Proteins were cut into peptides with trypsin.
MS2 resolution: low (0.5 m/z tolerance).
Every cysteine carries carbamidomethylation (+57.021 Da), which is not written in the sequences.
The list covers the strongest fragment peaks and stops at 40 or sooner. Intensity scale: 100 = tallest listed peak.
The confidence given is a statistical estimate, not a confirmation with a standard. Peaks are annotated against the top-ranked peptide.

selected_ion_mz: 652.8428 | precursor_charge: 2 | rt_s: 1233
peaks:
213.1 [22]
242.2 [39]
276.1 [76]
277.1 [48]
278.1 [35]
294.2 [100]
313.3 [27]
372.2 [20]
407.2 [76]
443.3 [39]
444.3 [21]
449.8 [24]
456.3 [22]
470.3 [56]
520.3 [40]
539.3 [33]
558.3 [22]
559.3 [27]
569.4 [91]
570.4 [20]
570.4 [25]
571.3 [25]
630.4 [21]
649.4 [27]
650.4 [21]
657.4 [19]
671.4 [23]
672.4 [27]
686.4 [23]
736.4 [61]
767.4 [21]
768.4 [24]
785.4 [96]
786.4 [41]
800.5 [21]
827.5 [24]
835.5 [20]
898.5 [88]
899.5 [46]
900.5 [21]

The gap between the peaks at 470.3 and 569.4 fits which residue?
Taking the difference yields 99.1, in agreement with valine (V), residue mass 99.1.

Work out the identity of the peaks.
242.2: b3
276.1: y2-18
294.2: y2
313.3: a4
407.2: y3
470.3: b5
520.3: y4
569.4: b6
570.4: b6 iso1
649.4: y5
736.4: y6
767.4: b8-18
785.4: b8
786.4: b8 iso1
835.5: y7
898.5: b9
899.5: b9 iso1

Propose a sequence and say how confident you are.
LAGVEVSELIQM(ox)
Probability correct: 99%